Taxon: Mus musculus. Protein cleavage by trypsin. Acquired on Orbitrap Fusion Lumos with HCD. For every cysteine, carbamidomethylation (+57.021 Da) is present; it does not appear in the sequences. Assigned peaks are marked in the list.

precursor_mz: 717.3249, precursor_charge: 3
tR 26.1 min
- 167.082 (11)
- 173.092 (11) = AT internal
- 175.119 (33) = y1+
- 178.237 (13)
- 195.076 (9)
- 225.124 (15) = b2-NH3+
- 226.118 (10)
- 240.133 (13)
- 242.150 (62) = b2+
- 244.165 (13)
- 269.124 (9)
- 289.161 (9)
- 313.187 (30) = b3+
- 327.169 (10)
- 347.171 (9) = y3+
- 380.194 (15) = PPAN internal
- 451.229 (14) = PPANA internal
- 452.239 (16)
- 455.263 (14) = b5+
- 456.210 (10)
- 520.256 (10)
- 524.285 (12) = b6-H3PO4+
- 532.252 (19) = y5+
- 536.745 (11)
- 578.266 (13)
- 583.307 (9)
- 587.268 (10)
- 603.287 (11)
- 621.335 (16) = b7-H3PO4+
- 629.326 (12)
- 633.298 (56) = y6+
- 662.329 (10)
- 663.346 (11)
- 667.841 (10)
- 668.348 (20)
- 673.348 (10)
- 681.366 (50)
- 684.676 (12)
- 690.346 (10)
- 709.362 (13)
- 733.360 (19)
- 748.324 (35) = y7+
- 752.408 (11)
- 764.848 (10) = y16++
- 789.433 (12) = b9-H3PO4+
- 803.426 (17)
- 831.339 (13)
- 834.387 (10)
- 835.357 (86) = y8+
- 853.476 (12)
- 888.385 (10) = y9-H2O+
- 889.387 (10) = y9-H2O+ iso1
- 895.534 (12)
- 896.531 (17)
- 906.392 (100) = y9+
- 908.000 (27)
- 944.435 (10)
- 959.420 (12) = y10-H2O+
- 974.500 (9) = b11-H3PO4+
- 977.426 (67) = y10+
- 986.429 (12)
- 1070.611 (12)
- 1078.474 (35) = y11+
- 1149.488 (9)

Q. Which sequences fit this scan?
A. IQAAAS[Phospho]PPANATAASDTNAGDR
Posterior probability: 0.99

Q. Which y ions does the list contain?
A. y1, y3, y5, y6, y7, y8, y9, y10, y11 and y16.

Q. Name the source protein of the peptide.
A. Glycogen synthase kinase-3 beta (Gsk3b, Q9WV60), residues 384 to 405.

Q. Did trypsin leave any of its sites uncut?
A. There are none.

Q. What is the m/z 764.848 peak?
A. m/z: 764.848 | Ion: y16++ | Description: the last 16 residues (PPANATAASDTNAGDR), charge 2+